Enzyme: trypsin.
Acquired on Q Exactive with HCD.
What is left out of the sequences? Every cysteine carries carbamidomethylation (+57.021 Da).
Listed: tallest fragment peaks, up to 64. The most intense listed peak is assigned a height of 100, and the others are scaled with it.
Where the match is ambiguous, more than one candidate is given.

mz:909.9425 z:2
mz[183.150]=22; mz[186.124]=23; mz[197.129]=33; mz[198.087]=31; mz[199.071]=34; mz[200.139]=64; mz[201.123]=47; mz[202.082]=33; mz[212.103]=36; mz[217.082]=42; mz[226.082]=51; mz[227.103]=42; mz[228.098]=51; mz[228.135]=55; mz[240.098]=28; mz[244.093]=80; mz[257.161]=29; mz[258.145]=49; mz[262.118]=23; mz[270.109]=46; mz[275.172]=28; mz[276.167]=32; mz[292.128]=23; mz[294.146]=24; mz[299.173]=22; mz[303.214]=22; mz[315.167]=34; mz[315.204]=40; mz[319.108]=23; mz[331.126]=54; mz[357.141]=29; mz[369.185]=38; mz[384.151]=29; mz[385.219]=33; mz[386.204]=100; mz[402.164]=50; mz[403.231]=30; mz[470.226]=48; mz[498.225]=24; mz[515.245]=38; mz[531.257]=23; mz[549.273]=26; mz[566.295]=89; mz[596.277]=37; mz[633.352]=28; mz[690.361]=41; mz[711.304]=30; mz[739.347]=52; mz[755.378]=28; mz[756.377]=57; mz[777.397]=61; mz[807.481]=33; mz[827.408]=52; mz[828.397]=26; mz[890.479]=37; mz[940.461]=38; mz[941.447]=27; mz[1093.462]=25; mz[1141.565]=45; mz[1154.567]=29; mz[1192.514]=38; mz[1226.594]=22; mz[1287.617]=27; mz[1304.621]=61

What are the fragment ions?
275.172 y2 +QK, 403.231 y3 +Q, 566.295 y4 +Y, 756.377 y5 +W[Trp->Kynurenin], 827.408 y6 +A, 1141.565 y9 +SNL, 1304.621 y10 +Y, 402.164 b4, 515.245 b5 +I, 257.161 y2-H2O, 258.145 y2-NH3, 385.219 y3-H2O, 386.204 y3-NH3, 549.273 y4-NH3, 739.347 y5-NH3, 1287.617 y10-NH3, 270.109 b3-H2O, 384.151 b4-H2O, 498.225 b5-NH3, 299.173 int(NLA), 315.167 int(SNL), 331.126 int(SEN)

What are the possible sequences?
1. ASENIYSNLAW[Trp->Kynurenin]YQQK (confidence 0.90)

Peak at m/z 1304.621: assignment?
What appears at m/z 1304.621 is y10, namely the last 10 residues (YSNLAWYQQK), charge 1+.